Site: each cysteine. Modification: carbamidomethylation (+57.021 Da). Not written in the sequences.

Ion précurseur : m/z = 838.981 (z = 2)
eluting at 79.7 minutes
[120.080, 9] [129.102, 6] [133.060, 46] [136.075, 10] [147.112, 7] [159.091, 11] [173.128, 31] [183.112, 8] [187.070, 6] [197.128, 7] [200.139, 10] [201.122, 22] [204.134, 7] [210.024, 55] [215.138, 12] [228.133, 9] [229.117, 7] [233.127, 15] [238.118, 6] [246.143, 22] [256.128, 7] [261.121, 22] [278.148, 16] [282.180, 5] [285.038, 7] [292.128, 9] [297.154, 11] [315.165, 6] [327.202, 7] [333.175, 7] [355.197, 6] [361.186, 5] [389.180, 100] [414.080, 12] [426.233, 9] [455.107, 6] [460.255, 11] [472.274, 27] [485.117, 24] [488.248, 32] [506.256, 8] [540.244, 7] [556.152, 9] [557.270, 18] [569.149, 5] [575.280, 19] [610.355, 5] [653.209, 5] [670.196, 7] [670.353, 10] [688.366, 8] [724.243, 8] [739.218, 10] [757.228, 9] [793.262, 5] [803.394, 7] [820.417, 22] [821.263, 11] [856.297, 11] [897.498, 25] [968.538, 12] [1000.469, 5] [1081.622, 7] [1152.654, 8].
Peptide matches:
* GLPSAVALAPQTVPVEK (0.90)
Modifications: none | Calculated mass: 1675.9509 Da | Share of listed intensity explained: 13% | Cleavages seen: 8 of 16 | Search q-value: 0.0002 | Measured neutral mass: 1675.947 Da | Order not fixed by the main ion series: G1-S4, P10-V13, P14-E16
Explained peaks: 472.27 y4 | 897.50 y8 | 968.54 y9 | 426.23 b5 | 1152.65 y11 | 147.11 y1 | 1081.62 y10 | 327.20 a4 | 355.20 b4 | 129.10 y1-H2O

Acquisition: The material is from Mus musculus. The sample: strain: C57BL/6J; material: quadriceps muscle; extract: multiplexed kinase inhibitor bead enrichment. The proteins were cleaved with trypsin. Fragmentation: HCD; instrument: Q Exactive HF.